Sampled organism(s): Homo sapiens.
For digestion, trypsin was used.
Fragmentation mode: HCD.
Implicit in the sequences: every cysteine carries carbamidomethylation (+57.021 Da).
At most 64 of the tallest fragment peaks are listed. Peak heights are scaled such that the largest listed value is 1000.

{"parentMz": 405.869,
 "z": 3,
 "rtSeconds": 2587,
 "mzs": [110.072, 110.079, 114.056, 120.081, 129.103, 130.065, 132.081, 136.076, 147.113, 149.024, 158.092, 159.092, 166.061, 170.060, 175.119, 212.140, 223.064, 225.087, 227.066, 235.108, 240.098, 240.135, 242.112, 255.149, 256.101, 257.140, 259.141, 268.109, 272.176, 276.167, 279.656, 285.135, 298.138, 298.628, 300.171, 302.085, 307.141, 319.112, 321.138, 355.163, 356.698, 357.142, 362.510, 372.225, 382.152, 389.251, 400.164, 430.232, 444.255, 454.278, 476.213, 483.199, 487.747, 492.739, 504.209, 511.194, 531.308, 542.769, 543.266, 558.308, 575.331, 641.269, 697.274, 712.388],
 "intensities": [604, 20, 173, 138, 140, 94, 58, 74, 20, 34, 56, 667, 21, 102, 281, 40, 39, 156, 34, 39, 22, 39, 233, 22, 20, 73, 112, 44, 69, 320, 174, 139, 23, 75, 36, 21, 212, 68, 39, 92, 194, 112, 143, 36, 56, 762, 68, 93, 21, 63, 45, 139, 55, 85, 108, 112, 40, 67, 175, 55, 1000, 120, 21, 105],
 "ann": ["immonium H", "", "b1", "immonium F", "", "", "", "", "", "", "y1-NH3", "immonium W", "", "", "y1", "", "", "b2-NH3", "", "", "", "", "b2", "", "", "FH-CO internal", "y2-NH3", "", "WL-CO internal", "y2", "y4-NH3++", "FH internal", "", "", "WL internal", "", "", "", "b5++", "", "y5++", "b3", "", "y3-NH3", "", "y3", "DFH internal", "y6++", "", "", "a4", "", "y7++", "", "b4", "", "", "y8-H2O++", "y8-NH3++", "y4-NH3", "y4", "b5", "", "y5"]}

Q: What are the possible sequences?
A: (ac)-AQDFHWLTR
Confidence in the match: 99%

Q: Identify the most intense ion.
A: Ion y4 is the peak at m/z 575.331: the last 4 residues (WLTR), charge 1+.

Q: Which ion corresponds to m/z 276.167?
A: The peak at m/z 276.167 comes from y2, that is, the last 2 residues (TR), charge 1+.